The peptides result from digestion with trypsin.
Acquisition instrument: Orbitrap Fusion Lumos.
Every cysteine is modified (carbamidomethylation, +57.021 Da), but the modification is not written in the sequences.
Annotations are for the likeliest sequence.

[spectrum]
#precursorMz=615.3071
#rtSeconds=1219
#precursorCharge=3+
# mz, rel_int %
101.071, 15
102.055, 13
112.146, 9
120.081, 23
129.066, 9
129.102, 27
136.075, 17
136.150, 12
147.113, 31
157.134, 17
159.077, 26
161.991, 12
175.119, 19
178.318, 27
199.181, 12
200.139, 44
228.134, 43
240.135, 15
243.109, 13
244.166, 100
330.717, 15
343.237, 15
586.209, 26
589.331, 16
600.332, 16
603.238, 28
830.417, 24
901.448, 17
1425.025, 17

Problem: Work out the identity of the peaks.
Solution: 147.113 [y1+], 244.166 [y2+], 343.237 [y3+], 600.332 [y5+], 830.417 [y7+], 901.448 [y8+], 159.077 [b2+], 603.238 [b6+], 129.102 [y1-H2O+], 586.209 [b6-NH3+], 200.139 [internal IN-CO], 228.134 [internal IN], 243.109 [internal NQ], 101.071 [Imm-Q], 102.055 [Imm-E]

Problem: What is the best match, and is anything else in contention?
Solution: TGSDNQIINATEEQVPK (firm, 99%)

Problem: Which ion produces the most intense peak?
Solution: The signal at m/z 244.166 corresponds to y2+, namely the last 2 residues (PK), charge 1+.

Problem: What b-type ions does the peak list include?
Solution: b2 and b6.